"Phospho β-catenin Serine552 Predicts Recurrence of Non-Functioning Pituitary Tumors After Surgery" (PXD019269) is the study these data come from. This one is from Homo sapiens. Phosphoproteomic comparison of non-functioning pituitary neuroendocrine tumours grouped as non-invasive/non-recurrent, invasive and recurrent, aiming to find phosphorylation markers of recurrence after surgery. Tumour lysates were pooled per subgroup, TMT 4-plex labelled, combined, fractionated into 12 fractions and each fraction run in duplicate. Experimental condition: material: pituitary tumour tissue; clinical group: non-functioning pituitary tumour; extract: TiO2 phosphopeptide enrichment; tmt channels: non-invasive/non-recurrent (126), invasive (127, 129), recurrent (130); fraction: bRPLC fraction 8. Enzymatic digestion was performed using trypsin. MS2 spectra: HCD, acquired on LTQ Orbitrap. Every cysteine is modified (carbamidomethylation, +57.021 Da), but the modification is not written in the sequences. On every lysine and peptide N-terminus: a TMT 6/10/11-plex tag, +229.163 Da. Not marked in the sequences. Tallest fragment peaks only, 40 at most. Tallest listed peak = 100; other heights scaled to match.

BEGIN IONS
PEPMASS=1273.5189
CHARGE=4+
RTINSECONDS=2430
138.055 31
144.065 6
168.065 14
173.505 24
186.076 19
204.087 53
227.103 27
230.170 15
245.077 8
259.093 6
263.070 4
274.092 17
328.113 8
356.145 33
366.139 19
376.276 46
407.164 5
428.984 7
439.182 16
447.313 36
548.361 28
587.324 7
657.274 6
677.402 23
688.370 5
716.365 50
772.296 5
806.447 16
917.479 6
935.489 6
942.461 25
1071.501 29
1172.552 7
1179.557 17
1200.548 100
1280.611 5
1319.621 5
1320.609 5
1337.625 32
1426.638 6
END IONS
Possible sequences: {"VEEEPEEEPEETAEDTTEDTEQDEDEEM(+15.99)DVGTDEEEETAK": "very likely, 90%"}
Molecular formula: C198[13C]8H314N44[15N]2O101S
Calculated mass: 5090.0778 Da
Organism: Homo sapiens
Neutral mass: 5090.046 Da
Order not shown by the fragments: V1-E3, P5-E6, P9-E10, E11-V30, D33-E34
Fragment annotation: 376.276 (y1+); 447.313 (y2+); 548.361 (y3+); 677.402 (y4+); 806.447 (y5+); 935.489 (y6+); 1179.557 (y8+); 1280.611 (y9+); 1337.625 (y10+); 587.324 (b3+); 716.365 (b4+); 942.461 (b6+); 1071.501 (b7+); 1200.548 (b8+); 1426.638 (b10+); 917.479 (y6-H2O+); 1319.621 (y10-H2O+); 1320.609 (y10-NH3+); 688.370 (a4+); 1172.552 (a8+); 227.103 (int. EP); 245.077 (int. ED); 259.093 (int. EE); 263.070 (int. M(+15.99)D); 356.145 (int. EEP); 657.274 (int. PEETAE); 230.170 (intact tag)